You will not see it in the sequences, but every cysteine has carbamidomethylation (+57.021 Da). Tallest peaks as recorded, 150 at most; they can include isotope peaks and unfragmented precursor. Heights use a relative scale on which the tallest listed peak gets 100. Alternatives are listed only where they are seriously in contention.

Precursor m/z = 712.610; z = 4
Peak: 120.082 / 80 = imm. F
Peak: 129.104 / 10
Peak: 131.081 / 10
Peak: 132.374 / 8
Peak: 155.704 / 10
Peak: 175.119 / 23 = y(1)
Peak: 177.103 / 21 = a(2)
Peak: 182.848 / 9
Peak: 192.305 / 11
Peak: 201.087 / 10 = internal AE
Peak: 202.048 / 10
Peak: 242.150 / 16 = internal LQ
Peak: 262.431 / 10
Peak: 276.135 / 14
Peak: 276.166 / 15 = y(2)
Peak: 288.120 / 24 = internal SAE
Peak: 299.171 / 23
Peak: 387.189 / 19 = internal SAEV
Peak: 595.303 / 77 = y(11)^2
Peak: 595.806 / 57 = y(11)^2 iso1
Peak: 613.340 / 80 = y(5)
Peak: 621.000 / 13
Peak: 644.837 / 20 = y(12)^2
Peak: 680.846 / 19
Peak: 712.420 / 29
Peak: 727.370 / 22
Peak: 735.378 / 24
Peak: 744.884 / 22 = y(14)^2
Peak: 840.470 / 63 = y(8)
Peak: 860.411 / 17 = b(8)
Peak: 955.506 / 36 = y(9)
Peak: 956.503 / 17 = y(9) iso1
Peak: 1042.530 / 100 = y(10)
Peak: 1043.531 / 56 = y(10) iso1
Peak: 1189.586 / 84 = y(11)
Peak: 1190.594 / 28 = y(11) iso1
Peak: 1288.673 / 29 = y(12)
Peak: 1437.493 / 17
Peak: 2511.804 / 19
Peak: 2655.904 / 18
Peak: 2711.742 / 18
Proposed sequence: GFLQEGDLISAEVQ[Deamidated]AVFSDGAVSLHTR
Match probability: 0.85
Modified residues: deamidation on Q14 | Monoisotopic mass: 2846.4087 Da | Bonds covered: 10 of 26 | Source protein: Exosome complex component RRP4 (EXOSC2, Q13868) | Residues: 133-159 | Observed mass: 2846.411 Da | Order not fixed by the main ion series: G1-L8, I9-V13, Q14-A15, G20-V22, S23-H25

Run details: The sample under study is from Homo sapiens. Experimental condition: run type: fraction series; strain: HEK293; material: cells; dose: 250 µg peptide; fraction: 02. Digestion of the proteins employed trypsin. Fragmentation was carried out by HCD.